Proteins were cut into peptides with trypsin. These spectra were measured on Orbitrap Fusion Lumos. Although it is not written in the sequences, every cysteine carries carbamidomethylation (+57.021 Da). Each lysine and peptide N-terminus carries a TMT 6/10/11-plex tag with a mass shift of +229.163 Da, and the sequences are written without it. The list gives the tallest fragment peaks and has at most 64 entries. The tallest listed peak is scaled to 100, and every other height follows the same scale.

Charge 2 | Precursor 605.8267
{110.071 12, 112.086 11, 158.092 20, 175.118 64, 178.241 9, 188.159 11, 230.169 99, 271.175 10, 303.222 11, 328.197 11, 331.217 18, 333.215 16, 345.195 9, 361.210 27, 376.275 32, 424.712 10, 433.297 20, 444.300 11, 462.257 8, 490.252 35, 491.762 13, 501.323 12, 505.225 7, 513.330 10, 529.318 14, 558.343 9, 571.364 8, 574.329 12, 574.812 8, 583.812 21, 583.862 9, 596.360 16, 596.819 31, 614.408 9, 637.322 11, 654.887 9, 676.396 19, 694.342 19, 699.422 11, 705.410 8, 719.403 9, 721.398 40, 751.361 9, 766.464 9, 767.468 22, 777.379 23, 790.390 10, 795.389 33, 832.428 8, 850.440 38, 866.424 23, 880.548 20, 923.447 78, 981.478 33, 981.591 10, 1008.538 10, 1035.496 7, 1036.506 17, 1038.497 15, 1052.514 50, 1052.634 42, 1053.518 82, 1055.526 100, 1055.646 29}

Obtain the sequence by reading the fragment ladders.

Taking the precursor at m/z 605.8267 with its charge of 2+, we get a neutral mass of 1209.639 Da.

y ions read from the C-terminal end; the starting point is water plus a proton (19.018):
y1 175.118: +156.100 = R
y 574.329: +399.211 = an unassigned stretch
y 721.398: +147.069 = F
y 850.440: +129.042 = E
From the last y ion up to MH+: 360.21 = M with the terminal +229.16

b ladder as read from the N-terminus, with a proton (1.007) as the base:
b1 361.210: +360.203 = M with the terminal +229.16
b2 490.252: +129.042 = E
b3 637.322: +147.070 = F
b4 694.342: +57.020 = G
b5 795.389: +101.047 = T
b6 866.424: +71.035 = A
b7 923.447: +57.023 = G
From the last b ion to the whole peptide (MH+, less water): 269.19 = perhaps L/I + R (order unknown)

The complement of y 175.118 lies 113.09 from b 923.447: L/I

For the matched peptide, MEFGTAGLR, the calculated mass is 1209.638 Da. Note that the steps do not separate L from I.

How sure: 99%
Fragment annotation: {"230.169": "intact tag", "923.447": "b7", "175.118": "y1", "721.398": "y7", "850.440": "y8", "490.252": "b2", "795.389": "b5", "596.819": "p-H2O 2+", "361.210": "b1", "866.424": "b6", "777.379": "b5-H2O", "158.092": "y1-NH3", "694.342": "b4", "333.215": "a1", "574.329": "y6", "112.086": "imm(R-NH3)", "328.197": "y3-NH3", "637.322": "b3", "271.175": "y2-NH3", "462.257": "a2", "832.428": "y8-H2O"}
Probable co-eluting peptide: TLGLYGK (2+), giving y1 376.275, y2 433.297, b2 444.300, b3 501.323, y3 596.360, b4 614.408, y5 766.464